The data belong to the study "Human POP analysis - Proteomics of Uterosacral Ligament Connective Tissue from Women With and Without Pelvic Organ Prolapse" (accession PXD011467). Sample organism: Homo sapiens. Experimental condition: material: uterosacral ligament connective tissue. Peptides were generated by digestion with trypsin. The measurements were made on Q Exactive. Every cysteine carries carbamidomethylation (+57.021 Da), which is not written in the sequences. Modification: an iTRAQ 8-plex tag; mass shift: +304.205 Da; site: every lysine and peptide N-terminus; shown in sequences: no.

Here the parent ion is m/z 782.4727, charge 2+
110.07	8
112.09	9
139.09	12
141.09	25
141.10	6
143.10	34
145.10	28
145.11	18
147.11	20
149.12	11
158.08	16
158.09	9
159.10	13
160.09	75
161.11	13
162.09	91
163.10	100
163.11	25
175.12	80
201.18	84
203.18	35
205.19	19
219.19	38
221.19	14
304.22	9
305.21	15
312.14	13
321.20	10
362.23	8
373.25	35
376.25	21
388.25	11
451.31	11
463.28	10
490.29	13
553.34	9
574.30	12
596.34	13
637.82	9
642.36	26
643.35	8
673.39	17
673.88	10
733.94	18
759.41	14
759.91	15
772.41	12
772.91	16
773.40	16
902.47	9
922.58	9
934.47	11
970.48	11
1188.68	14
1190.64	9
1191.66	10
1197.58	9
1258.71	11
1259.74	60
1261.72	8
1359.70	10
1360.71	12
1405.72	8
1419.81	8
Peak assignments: 175.12 [y_1 +R]; 373.25 [y_3 +VV]; 642.36 [y_6 +PGD]; 1188.68 [y_8 +NK]; 376.25 [b_1 +A]; 490.29 [b_2 +N]; 922.58 [b_3 +K]; 1191.66 [b_6 +PGD]; 596.34 [b_6²⁺]; 158.09 [y_1-NH3]; 112.09 [Imm-R-NH3]; 305.21 [intact tag]
ID: ANKPGDVVR
Match confidence: high
Other possibilities: none in contention
Formula: C54[13C]14H118N20[15N]2O19 | Theoretical neutral mass: 1562.9354 Da | Error: -2.9 ppm | Matched intensity: 19% | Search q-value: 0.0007 | Source protein: Cytosol aminopeptidase (LAP3, P28838) | Residues: 343-351 | Organism: Homo sapiens | Measured neutral mass: 1562.931 Da | Order not shown by the fragments: P4-D6